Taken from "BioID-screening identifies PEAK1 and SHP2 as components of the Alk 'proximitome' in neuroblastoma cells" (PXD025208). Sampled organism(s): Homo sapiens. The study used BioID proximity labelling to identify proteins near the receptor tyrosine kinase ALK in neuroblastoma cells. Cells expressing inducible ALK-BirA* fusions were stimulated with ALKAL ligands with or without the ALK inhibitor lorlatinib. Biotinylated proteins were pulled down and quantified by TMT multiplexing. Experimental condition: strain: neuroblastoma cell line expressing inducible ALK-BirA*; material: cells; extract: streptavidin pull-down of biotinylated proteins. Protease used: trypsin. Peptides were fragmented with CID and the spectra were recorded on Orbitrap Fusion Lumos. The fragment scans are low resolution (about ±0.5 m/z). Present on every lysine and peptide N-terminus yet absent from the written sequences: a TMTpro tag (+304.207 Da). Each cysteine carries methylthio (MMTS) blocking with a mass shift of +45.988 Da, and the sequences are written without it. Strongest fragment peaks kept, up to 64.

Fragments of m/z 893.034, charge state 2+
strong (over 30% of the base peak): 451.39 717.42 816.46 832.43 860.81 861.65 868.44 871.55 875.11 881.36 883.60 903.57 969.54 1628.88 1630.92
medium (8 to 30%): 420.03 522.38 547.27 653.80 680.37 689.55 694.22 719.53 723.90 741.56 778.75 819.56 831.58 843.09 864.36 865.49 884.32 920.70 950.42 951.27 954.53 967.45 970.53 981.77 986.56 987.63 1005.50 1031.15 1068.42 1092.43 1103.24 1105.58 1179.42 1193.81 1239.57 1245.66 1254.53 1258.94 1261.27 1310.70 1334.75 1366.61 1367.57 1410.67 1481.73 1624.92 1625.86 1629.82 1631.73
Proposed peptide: AVEIVTSTSAAK (near certain)
Explained intensity: 29% | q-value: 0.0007 | Taxon: Homo sapiens | Order not fixed by the main ion series: A1-V2, E3-I4, S7-T8, S9-A10
Assigned peaks:
451.39 y1+
522.38 y2+
680.37 y4+
717.42 b4+
816.46 b5+
868.44 y6+
883.60 precursor-H2O++
969.54 y7+
970.53 y7+ 13C
986.56 b7-H2O+
1105.58 b8+
1245.66 b10-H2O+
1310.70 y10+
1334.75 b11+